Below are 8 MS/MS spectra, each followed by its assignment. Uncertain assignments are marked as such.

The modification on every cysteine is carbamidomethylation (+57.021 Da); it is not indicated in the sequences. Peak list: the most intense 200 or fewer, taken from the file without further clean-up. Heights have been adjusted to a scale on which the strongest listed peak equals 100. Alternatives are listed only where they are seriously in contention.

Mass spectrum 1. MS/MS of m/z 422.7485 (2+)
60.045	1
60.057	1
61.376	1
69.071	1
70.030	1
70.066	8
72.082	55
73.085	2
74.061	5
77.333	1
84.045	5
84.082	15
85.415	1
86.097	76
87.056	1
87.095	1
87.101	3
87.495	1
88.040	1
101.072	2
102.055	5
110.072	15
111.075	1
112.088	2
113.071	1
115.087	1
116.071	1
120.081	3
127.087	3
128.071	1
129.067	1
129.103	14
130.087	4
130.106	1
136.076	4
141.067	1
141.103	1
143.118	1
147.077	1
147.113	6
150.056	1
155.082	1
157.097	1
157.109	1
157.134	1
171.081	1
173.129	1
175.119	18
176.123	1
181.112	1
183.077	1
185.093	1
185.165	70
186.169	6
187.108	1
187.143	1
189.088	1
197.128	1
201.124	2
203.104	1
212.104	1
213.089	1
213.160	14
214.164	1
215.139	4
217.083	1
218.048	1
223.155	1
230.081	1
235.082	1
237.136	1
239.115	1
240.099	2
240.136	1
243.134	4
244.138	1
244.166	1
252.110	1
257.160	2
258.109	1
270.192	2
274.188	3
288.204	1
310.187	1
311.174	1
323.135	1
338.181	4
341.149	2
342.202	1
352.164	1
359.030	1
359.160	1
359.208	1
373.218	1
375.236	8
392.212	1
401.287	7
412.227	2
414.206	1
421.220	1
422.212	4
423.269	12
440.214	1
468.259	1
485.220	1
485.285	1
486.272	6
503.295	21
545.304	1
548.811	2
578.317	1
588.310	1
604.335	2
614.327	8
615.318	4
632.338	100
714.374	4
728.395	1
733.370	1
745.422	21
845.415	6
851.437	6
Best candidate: VIEQTVR
Confidence: secure, 98%
Also possible: none close
Modifications: none; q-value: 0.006
Fragment assignments:
mz,ion
72.082,immonium V
73.085,immonium V 13C
74.061,immonium T
84.045,immonium E-H2O
86.097,immonium L/I
87.101,immonium L/I 13C
101.072,immonium Q
102.055,immonium E
112.088,immonium R-NH3
157.109,y1-H2O
173.129,internal-TV-CO
175.119,y1
176.123,y1 13C
185.165,a2
186.169,a2 13C
201.124,internal-TV
213.160,b2
214.164,b2 13C
215.139,internal-IE-CO
240.099,internal-EQ-H2O
243.134,internal-IE
244.138,internal-IE 13C
257.160,y2-NH3
258.109,internal-EQ
274.188,y2
342.202,b3
373.218,y6²⁺
375.236,y3
485.285,y4-H2O
486.272,y4-NH3
503.295,y4
614.327,y5-H2O
632.338,y5
728.395,y6-NH3
745.422,y6

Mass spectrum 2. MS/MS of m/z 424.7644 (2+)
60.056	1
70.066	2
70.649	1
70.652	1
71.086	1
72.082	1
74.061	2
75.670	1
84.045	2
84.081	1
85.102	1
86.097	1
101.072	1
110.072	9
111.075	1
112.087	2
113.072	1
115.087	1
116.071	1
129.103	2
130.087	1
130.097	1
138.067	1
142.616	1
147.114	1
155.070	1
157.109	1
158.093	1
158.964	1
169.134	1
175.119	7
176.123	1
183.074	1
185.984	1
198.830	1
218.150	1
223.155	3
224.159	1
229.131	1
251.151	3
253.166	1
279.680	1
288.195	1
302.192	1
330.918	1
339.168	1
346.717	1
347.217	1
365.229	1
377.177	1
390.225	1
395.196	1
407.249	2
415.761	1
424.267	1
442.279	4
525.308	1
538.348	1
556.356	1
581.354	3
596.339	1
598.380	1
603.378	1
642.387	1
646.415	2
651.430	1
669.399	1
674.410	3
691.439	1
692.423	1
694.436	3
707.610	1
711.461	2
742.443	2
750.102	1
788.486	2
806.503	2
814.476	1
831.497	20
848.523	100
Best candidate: HLRPVAR
Confidence: favoured, 65%
Also possible: none close
Fragment assignments:
mz,ion
70.066,immonium P
72.082,immonium V
86.097,immonium L/I
110.072,immonium H
111.075,immonium H 13C
112.087,immonium R-NH3
157.109,y1-H2O
158.093,y1-NH3
175.119,y1
176.123,y1 13C
223.155,a2
224.159,a2 13C
229.131,y2-NH3
251.151,b2
302.192,b5²⁺
390.225,b3-NH3
407.249,b3
415.761,precursor-H2O²⁺
424.267,y4-H2O
442.279,y4
581.354,y5-NH3
598.380,y5
603.378,b5
646.415,a6
674.410,b6
694.436,y6-NH3
711.461,y6
848.523,precursor

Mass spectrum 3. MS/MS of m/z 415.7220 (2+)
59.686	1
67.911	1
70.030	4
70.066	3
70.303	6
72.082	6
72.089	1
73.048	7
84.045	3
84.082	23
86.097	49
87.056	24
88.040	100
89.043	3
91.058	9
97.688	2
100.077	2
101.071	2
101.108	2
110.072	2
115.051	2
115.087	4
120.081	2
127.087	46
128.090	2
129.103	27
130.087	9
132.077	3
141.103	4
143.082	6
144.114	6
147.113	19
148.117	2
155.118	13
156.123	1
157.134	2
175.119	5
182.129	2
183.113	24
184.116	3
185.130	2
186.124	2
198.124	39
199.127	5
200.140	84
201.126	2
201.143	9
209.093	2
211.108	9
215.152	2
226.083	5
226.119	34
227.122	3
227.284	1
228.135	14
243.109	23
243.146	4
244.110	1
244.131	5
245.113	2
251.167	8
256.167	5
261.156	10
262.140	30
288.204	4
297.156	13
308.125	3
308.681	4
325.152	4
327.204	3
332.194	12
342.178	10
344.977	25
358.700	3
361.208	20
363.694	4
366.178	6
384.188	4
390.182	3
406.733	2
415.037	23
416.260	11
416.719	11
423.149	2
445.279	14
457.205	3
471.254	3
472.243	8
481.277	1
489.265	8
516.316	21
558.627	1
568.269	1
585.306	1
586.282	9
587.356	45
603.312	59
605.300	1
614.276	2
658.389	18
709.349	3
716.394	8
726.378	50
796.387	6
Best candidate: NLNQVDK
Confidence: probable, 95%
Also possible: none close
Modifications: none; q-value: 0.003
Fragment assignments:
mz,ion
72.082,immonium V
84.045,immonium Q-NH3
84.082,immonium K-NH3
86.097,immonium L/I
87.056,a1
88.040,immonium D
89.043,immonium D 13C
101.071,immonium Q
101.108,immonium K
129.103,y1-H2O
130.087,y1-NH3
147.113,y1
148.117,y1 13C
200.140,a2
201.143,a2 13C
211.108,b2-NH3
228.135,b2
244.131,y2-H2O
245.113,y2-NH3
262.140,y2
325.152,b3-NH3
342.178,b3
358.700,y6²⁺
361.208,y3
457.205,internal-NQVD
471.254,y4-H2O
472.243,y4-NH3
489.265,y4
585.306,y5-H2O
586.282,y5-NH3
603.312,y5
716.394,y6

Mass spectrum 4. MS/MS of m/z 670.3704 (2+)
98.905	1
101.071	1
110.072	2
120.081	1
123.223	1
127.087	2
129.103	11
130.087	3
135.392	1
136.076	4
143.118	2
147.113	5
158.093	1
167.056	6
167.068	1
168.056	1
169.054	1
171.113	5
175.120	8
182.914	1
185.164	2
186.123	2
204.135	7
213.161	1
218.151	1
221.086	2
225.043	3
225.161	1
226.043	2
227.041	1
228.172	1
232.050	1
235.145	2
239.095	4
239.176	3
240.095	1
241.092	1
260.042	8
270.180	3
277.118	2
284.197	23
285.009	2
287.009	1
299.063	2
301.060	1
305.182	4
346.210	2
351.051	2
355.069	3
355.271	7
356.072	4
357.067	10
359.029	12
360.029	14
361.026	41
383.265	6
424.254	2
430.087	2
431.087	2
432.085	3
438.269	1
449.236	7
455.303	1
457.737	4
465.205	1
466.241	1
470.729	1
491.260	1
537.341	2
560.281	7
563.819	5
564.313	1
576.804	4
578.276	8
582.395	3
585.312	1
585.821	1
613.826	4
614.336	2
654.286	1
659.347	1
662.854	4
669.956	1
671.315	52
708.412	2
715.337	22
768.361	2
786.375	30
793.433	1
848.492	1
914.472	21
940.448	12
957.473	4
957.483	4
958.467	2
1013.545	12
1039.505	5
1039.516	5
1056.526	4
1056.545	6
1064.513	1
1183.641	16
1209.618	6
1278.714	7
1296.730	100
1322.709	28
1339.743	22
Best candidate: unknown

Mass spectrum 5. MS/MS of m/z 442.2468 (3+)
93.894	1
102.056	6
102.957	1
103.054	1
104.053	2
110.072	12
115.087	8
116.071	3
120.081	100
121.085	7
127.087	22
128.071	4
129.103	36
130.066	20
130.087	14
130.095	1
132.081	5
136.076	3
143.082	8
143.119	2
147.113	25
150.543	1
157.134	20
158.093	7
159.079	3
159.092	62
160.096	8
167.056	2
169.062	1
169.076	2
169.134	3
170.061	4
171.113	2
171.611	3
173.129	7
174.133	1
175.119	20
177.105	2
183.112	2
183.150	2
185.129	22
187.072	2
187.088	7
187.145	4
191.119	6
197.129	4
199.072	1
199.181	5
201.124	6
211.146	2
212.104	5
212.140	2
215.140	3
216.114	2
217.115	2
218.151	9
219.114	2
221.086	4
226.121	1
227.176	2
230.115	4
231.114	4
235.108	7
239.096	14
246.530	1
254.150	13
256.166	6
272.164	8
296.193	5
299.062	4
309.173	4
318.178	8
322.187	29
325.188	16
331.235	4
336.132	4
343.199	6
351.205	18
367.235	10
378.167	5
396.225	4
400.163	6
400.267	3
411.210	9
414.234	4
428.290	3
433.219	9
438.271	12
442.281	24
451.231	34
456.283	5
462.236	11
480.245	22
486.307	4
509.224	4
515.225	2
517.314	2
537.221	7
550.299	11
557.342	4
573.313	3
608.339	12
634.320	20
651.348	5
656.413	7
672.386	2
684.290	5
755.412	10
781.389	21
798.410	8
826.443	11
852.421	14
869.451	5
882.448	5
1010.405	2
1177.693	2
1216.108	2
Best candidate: no peptide assigned

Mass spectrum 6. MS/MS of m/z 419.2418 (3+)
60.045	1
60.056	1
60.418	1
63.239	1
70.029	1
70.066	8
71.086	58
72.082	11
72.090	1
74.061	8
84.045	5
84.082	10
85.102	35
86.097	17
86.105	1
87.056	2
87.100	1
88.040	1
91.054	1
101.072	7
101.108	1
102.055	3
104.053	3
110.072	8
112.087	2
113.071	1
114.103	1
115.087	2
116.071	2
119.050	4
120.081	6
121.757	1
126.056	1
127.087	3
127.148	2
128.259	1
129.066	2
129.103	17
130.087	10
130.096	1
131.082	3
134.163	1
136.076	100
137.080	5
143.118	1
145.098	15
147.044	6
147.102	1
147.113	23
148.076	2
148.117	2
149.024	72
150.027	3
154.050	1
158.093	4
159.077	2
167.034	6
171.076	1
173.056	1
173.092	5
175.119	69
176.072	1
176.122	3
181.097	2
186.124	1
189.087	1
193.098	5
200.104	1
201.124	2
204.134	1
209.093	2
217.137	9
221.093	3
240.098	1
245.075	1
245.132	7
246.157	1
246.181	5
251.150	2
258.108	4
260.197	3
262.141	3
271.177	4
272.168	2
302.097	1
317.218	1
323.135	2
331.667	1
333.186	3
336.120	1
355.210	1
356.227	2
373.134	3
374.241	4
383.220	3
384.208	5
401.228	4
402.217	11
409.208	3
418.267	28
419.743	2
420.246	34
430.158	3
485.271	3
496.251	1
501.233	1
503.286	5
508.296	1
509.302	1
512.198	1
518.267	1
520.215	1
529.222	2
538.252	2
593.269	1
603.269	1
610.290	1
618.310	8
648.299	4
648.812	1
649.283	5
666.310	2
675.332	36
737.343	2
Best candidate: not identified

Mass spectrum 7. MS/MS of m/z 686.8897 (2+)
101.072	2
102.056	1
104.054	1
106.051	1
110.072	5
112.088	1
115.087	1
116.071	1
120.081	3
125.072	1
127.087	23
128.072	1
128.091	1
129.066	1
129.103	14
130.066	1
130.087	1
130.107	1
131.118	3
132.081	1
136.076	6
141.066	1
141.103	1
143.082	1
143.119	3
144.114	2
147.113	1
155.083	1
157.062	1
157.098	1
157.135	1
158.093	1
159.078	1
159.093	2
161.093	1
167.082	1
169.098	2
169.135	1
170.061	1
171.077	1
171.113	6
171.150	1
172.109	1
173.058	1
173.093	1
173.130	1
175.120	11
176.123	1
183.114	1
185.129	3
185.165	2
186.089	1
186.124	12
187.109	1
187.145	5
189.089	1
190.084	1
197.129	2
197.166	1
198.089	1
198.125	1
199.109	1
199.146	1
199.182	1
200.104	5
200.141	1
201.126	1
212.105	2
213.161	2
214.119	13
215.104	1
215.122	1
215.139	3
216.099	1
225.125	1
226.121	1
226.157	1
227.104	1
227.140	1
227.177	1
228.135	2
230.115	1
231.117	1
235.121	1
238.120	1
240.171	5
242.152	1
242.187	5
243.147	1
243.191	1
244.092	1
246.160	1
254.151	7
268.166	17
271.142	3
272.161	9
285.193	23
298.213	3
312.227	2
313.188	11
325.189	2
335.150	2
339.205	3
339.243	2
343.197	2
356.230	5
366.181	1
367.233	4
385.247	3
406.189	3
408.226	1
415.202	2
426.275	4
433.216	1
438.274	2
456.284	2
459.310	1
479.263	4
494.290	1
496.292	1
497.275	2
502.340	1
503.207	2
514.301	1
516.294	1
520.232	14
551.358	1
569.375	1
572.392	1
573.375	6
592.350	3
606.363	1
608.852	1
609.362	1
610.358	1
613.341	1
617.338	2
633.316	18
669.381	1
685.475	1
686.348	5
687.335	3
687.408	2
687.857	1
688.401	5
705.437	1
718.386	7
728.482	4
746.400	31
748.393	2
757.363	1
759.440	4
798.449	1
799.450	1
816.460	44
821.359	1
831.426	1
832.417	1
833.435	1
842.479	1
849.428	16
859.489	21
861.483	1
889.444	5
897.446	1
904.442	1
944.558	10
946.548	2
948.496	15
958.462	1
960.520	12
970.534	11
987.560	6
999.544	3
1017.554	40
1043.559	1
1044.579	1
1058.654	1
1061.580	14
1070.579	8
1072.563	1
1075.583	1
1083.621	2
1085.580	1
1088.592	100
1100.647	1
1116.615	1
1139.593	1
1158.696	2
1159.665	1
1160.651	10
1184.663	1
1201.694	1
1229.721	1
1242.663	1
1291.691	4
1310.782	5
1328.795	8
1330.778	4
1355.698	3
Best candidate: no confident match

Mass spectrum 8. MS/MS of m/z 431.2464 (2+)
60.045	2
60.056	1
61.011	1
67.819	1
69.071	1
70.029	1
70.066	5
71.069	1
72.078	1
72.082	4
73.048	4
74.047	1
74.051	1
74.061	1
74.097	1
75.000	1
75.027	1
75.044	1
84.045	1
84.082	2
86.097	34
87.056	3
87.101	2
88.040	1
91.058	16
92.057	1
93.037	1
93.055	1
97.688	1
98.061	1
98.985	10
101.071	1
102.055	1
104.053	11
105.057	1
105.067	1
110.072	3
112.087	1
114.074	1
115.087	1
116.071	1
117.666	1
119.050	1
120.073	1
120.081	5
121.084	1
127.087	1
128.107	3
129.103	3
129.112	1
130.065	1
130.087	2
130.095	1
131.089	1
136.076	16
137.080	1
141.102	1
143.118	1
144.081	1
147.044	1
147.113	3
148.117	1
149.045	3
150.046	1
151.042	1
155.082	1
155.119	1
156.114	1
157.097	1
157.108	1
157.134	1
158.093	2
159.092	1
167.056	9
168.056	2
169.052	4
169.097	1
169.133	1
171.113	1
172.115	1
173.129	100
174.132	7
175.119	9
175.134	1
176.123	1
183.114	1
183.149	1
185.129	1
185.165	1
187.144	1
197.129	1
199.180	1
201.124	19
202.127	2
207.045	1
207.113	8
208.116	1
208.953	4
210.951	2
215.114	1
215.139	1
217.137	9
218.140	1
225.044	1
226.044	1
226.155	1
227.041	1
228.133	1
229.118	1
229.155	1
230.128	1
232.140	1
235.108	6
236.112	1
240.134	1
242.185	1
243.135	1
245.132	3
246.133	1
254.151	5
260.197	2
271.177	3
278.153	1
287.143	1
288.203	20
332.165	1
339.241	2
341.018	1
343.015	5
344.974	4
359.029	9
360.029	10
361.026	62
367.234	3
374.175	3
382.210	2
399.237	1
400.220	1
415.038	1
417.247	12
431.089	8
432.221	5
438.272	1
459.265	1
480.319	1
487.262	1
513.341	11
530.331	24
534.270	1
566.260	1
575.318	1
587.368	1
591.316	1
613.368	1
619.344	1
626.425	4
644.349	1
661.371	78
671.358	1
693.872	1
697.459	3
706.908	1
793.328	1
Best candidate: SIMIEIR
Confidence: probable, 85%
Also possible: none close
Modifications: none; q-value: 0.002
Fragment assignments:
mz,ion
60.045,a1
84.045,immonium E-H2O
86.097,immonium L/I
87.101,immonium L/I 13C
102.055,immonium E
104.053,immonium M
105.057,immonium M 13C
112.087,immonium R-NH3
157.108,y1-H2O
158.093,y1-NH3
173.129,a2
174.132,a2 13C
175.119,y1
175.134,a2 13C2
176.123,y1 13C
183.114,b2-H2O
201.124,b2
202.127,b2 13C
215.139,internal-IE-CO
217.137,internal-IM-CO
218.140,internal-IM-CO 13C
243.135,internal-IE
245.132,internal-IM
246.133,internal-IM 13C
271.177,y2-NH3
288.203,y2
332.165,b3
374.175,internal-MIE
399.237,y3-H2O
400.220,y3-NH3
417.247,y3
487.262,internal-IMIE
530.331,y4
644.349,y5-NH3
661.371,y5

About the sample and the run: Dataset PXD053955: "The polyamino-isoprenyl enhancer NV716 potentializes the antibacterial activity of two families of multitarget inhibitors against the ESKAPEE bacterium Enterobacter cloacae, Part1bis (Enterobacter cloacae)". Organism(s): Enterobacter cloacae. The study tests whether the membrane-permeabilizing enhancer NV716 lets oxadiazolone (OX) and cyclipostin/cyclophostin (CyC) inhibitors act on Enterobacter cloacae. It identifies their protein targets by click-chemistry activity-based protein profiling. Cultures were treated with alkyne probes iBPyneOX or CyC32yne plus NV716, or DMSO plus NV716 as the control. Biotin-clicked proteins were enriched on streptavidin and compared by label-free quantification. Peptides were generated by digestion with trypsin. Spectra from Q Exactive Plus. Where isotope peaks gave a fragment's charge, it was converted to its singly charged m/z.